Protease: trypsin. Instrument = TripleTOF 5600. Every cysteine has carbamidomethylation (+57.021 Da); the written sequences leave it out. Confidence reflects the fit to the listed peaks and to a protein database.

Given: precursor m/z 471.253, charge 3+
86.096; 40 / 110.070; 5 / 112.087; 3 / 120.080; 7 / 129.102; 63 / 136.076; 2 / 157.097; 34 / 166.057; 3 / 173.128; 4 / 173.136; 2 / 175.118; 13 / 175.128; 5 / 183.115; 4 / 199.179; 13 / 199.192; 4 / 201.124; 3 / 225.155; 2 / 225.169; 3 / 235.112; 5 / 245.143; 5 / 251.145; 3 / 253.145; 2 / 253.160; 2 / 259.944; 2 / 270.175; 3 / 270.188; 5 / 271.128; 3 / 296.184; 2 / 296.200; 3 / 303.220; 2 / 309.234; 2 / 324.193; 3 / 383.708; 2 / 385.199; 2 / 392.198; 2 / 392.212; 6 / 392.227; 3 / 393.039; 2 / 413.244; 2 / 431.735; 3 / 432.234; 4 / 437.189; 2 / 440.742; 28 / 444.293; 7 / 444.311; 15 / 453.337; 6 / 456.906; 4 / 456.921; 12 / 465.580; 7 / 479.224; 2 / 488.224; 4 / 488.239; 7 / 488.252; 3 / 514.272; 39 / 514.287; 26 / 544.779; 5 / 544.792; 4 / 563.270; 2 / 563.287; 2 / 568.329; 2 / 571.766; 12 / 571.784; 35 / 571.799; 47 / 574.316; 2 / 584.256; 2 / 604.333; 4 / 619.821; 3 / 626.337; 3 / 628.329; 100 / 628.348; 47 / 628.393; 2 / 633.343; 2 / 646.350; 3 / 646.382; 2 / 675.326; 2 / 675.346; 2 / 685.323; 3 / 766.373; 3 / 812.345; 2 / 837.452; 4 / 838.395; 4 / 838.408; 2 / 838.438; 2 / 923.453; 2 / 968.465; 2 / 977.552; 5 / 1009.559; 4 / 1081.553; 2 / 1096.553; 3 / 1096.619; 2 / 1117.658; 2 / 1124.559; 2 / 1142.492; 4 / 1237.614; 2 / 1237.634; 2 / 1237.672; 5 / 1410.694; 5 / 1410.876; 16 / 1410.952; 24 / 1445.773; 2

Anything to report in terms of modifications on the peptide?
Yes, it bears carbamylation on the N-terminus.

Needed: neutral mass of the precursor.
1410.737 Da, where the mass equals 3 times (m/z − 1.00728).

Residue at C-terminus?
Arginine, R.

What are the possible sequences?
(carb)-ILDFPHSDLRR
Assignment confidence: highly likely
Other possibilities: none

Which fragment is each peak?
628.329  y10++
129.102  a1+
628.348  y5-H2O+
86.096  immonium L/I
514.272  y8++
571.784  y9++
157.097  b1+
440.742  y7++
444.311  y3+
175.118  y1+
465.580  prec-NH3+++
120.080  immonium F
392.212  y6++
110.070  immonium H
432.234  y7-NH3++
112.087  immonium R-NH3
766.373  b6+
431.735  y7-H2O++
619.821  y10-NH3++
1124.559  y9-H2O+
1237.634  b10+
383.708  y6-NH3++
563.270  y9-NH3++
968.465  b8+

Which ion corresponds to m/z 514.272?
What appears at m/z 514.272 is y8++, namely the last 8 residues (FPHSDLRR), charge 2+.

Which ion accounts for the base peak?
It is y10++ at m/z 628.329: the last 10 residues (LDFPHSDLRR), charge 2+.

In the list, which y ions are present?
y1, y3, y6, y7, y8, y9 and y10.